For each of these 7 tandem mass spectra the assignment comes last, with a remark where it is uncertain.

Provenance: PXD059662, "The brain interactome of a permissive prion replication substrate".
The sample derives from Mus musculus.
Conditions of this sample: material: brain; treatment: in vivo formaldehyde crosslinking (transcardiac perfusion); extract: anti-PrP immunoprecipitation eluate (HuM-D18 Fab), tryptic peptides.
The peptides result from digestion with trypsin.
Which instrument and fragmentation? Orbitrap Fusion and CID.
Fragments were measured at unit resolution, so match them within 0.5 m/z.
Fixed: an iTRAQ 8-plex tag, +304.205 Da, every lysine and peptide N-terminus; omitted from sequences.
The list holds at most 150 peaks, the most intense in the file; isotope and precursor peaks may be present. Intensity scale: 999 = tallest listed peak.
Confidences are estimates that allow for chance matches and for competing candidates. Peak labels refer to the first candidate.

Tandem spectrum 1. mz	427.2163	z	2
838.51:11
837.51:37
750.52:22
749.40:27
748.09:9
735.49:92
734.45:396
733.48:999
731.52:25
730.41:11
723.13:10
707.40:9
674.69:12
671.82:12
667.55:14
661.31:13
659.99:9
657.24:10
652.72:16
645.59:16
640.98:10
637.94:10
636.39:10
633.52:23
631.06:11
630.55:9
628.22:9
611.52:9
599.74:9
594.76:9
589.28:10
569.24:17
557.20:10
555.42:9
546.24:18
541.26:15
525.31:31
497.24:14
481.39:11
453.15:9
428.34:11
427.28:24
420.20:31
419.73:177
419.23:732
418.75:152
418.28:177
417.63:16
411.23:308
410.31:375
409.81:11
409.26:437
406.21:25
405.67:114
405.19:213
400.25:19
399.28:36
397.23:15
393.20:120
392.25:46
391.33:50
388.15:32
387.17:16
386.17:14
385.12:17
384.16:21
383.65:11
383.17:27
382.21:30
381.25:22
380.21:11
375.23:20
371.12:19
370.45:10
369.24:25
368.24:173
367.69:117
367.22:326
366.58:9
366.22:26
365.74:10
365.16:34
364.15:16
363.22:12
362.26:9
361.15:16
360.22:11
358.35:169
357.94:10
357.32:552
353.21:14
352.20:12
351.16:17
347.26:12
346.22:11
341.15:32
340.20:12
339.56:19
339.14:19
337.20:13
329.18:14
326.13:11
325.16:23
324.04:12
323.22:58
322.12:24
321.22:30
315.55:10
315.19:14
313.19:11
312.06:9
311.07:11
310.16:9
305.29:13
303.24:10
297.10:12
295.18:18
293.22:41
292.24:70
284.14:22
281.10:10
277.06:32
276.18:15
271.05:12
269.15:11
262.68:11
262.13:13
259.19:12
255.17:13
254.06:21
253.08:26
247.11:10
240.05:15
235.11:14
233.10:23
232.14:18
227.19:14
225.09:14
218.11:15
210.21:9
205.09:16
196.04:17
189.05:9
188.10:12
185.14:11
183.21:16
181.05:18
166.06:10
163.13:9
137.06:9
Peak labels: no ion series assigned
Plausible peptides: none found

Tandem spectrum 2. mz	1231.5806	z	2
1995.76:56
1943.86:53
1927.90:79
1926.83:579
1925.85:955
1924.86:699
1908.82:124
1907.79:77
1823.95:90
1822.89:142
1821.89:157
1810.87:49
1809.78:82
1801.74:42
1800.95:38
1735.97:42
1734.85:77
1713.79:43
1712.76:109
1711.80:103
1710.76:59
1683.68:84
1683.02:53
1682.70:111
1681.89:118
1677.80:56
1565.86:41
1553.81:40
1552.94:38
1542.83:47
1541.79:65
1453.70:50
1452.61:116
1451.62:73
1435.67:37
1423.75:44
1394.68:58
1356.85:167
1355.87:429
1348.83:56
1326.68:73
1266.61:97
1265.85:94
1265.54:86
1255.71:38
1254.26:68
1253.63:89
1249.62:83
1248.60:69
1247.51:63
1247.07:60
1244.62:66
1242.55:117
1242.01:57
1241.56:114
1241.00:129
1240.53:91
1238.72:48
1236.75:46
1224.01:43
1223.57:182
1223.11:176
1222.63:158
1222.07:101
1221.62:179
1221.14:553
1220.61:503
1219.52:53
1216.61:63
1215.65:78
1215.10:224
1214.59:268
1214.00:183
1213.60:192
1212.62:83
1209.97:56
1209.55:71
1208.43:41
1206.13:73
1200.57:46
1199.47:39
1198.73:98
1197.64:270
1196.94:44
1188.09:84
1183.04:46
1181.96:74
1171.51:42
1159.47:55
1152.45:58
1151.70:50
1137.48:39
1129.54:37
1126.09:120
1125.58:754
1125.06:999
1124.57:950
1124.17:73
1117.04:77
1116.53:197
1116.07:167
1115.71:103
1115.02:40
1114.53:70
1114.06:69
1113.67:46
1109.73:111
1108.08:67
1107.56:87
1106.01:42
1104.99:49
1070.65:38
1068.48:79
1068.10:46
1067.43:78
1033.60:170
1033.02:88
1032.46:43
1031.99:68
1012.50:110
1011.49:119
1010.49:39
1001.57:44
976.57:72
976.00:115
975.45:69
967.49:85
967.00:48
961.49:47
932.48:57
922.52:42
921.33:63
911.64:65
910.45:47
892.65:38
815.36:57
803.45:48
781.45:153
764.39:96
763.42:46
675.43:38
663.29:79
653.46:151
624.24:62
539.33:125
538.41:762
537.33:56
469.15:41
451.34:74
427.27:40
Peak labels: no ion series assigned
Plausible peptides: not identified

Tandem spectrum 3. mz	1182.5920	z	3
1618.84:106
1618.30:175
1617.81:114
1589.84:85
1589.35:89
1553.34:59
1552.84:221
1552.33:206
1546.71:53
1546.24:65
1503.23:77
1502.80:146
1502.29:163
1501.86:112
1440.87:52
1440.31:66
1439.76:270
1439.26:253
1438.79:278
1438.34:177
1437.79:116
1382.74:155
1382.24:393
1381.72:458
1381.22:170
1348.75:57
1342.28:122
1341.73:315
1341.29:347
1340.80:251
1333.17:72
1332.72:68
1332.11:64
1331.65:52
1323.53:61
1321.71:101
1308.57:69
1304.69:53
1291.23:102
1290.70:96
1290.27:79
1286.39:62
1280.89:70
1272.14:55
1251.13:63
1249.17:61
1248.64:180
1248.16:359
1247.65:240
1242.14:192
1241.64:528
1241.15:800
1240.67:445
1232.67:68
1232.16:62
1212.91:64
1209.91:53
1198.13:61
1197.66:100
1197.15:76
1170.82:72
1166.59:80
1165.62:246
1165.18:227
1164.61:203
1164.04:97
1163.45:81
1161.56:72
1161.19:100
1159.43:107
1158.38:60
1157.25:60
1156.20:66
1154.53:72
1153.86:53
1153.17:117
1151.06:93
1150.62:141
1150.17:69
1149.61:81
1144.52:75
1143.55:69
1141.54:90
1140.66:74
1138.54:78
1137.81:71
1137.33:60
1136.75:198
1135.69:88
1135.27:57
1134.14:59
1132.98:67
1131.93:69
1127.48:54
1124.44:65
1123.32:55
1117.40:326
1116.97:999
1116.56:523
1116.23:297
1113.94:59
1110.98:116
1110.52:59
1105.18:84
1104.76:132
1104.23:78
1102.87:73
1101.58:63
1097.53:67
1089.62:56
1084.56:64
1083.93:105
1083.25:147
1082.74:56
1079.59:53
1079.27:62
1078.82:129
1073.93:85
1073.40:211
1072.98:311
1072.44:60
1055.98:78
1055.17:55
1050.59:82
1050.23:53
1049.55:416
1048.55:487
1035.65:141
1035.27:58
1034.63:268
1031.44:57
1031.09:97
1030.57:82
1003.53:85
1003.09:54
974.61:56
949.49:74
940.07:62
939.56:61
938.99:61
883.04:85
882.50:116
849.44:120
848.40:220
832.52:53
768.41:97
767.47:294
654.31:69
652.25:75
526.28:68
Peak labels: no ion series assigned
Plausible peptides: no reliable match

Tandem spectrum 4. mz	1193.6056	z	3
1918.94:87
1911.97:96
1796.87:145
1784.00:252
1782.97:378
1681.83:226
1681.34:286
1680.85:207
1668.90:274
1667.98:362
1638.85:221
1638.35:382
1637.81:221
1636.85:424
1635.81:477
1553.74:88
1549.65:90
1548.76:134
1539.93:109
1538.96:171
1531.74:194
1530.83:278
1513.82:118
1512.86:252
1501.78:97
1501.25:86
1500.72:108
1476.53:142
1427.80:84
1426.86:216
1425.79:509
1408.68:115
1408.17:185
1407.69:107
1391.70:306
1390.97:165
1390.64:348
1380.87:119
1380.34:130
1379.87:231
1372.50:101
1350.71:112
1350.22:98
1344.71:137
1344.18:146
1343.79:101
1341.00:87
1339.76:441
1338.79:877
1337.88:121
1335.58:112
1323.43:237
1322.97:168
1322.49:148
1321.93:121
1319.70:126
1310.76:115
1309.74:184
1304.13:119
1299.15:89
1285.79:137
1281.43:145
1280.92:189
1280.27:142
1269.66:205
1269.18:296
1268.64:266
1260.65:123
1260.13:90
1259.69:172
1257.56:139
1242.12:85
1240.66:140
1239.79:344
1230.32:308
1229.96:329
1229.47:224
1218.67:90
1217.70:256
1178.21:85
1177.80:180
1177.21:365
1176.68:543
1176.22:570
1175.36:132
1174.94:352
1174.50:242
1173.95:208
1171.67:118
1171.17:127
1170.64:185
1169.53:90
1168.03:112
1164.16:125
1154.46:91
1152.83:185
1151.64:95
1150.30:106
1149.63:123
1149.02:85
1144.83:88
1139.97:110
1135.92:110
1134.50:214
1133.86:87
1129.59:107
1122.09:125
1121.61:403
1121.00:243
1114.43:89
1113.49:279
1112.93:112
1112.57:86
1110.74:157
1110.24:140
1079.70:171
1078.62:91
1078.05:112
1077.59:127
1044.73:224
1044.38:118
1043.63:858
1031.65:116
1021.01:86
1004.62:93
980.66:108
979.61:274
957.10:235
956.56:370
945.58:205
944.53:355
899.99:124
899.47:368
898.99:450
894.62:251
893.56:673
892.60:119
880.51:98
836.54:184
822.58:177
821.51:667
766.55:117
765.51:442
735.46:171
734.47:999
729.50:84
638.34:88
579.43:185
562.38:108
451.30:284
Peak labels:
- y1 +K, 451.30
- y2 +Q, 579.43
- y3 +W, 765.51
- y4 +A, 836.54
- y5 +G, 893.56
- y6 +W, 1079.70
- y8 +DD, 1309.74
- y12, 1796.87
- y12++, 898.99
- y13 +D, 1911.97
- y13++, 956.56
- y14++ +E, 1021.01
- y15++ +I, 1077.59
- y16++ +S, 1121.00
- y17++ +V, 1170.64
- y19++ +PV, 1268.64
- y20++ +Y, 1350.22
- b3 +SFV, 638.34
- b5 +QN, 880.51
- b6 +Y, 1043.63
- b8 +PV, 1239.79
- b9 +V, 1338.79
- b10 +S, 1425.79
- b11 +I, 1538.96
- b12 +E, 1667.98
- b13 +D, 1782.97
- b20++, 1343.79
- b23++ +GAW, 1500.72
- y2-NH3, 562.38
- y7-H2O, 1176.68
- y5 M+1, 894.62
- b8 M+1, 1240.66
- y8 M+1, 1310.76
- b9 M+1, 1339.76
- b10 M+1, 1426.86
- b11 M+1, 1539.93
- b12 M+1, 1668.90
- b13 M+1, 1784.00
Plausible peptides:
- SFVQNYPVVSIEDPFDQDDWGAWQK (very high)
Monoisotopic mass: 3577.7615 Da
Cleavages seen: 16 of 24
Stretches of unproven order: S1-V3, Q4-N5, P7-V8, P14-Q17

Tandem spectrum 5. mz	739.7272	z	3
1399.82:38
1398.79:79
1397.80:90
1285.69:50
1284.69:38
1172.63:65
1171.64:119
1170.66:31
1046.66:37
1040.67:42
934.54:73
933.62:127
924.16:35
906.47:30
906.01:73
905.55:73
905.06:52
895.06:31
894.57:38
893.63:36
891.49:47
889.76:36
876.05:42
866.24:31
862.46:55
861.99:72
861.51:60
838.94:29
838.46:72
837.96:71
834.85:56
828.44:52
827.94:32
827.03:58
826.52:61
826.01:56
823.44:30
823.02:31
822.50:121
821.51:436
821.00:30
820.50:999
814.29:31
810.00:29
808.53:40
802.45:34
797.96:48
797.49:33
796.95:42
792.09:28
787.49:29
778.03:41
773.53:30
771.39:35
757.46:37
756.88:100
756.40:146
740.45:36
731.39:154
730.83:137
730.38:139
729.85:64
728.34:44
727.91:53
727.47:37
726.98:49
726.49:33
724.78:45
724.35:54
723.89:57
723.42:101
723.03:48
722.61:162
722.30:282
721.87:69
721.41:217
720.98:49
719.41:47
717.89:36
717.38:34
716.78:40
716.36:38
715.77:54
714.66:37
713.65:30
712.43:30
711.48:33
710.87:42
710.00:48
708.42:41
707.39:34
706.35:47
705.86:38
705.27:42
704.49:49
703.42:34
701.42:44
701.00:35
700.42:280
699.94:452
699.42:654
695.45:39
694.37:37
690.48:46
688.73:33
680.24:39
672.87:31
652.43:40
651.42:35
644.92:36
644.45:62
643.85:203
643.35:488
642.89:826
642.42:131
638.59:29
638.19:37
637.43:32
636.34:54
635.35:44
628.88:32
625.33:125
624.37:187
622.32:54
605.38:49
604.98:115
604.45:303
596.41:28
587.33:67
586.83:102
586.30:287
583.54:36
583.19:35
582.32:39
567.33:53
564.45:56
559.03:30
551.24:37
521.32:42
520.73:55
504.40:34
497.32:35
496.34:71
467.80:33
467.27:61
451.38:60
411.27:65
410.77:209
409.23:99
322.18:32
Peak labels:
- y2 +FR, 322.18
- y3 +S, 409.23
- y4 +S, 496.34
- y5 +A, 567.33
- y6 +G, 624.37
- y8 +PV, 820.50
- y8++, 410.77
- y9 +L, 933.62
- y10 +I, 1046.66
- b3 +LAM[+15.9949], 636.34
- b6 +QEF, 1040.67
- b7 +M, 1171.64
- b7++, 586.30
- b8 +I, 1284.69
- b8++, 642.89
- b9 +L, 1397.80
- b9++, 699.42
- y9 M+1, 934.54
- b7 M+1, 1172.63
- b9 M+1, 1398.79
Plausible peptides:
- LAM[+15.9949]QEFMILPVGASSFR (very high)
Monoisotopic mass: 2216.1640 Da
Cleavages seen: 10 of 16
Stretches of unproven order: L1-M3, Q4-F6, P10-V11, F16-R17

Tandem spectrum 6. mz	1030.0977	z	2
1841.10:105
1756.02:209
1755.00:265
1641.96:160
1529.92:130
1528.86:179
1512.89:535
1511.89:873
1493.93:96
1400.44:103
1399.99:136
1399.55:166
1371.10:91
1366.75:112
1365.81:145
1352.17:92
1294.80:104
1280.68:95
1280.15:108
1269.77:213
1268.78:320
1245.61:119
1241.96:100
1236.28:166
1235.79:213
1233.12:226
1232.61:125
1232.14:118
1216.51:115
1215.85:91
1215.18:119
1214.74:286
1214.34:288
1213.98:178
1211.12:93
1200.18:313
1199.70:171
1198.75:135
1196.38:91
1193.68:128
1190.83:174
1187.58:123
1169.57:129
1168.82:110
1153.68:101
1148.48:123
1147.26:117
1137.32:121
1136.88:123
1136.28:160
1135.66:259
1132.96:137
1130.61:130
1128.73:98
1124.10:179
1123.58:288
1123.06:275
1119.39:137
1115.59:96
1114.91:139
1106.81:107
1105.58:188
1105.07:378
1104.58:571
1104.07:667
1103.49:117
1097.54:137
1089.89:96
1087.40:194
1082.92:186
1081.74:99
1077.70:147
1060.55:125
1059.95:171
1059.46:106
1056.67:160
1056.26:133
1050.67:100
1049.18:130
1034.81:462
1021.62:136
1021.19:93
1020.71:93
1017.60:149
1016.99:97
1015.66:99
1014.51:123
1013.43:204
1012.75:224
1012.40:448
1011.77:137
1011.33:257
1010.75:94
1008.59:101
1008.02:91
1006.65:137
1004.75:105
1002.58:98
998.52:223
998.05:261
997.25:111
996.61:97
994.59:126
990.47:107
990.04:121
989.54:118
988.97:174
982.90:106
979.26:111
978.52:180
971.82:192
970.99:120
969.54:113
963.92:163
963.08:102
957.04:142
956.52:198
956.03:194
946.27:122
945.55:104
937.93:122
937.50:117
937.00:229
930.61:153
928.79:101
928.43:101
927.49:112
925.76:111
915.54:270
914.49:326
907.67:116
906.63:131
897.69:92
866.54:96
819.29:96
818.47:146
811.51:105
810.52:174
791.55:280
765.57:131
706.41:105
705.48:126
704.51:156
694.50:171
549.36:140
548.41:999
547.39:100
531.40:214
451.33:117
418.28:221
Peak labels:
- y1 +K, 451.33
- y2 +P, 548.41
- y4 +GV, 704.51
- y5 +S, 791.55
- y6 +D, 906.63
- y9 +SSL, 1193.68
- y10 +T, 1294.80
- y11 +A, 1365.81
- y12 +Y, 1528.86
- y13 +I, 1641.96
- b1 +L, 418.28
- b2 +I, 531.40
- b3 +Y, 694.50
- b4 +A, 765.57
- b5 +T, 866.54
- b8 +SSL, 1153.68
- b9 +D, 1268.78
- b12 +SGV, 1511.89
- b8-H2O, 1135.66
- b12-H2O, 1493.93
- parent-H2O++, 1021.19
- y2 M+1, 549.36
- b9 M+1, 1269.77
- y11 M+1, 1366.75
- b12 M+1, 1512.89
- y12 M+1, 1529.92
Plausible peptides:
- LIYATSSLDSGVPK (very high)
Monoisotopic mass: 2058.1822 Da
Cleavages seen: 10 of 13
Stretches of unproven order: S6-L8, G11-V12

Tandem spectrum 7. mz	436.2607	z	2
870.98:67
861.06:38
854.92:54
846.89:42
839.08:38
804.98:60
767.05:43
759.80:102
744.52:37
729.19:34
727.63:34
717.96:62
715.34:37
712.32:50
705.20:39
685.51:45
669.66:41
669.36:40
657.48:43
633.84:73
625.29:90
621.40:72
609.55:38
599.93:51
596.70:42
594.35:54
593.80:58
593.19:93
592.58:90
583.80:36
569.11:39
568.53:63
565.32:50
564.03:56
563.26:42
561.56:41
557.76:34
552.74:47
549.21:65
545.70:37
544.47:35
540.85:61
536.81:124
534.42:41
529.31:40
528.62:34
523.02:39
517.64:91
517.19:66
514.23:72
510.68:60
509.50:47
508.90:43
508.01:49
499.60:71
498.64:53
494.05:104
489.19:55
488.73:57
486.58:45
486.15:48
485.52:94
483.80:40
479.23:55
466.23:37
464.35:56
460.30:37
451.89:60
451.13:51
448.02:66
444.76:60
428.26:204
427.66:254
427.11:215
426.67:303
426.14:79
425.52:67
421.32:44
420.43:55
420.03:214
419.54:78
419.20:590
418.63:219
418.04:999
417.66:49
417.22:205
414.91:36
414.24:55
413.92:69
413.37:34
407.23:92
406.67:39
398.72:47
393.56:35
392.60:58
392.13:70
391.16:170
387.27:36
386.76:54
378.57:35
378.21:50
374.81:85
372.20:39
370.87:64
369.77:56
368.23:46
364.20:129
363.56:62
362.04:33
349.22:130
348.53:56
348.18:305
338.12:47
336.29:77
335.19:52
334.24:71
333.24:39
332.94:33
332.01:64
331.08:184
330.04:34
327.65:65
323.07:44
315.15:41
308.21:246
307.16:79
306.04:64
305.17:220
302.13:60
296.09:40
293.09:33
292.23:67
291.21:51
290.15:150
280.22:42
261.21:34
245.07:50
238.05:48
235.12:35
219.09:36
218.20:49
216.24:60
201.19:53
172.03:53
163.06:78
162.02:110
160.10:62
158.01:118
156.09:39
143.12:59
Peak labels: no ion series assigned
Plausible peptides: no peptide assigned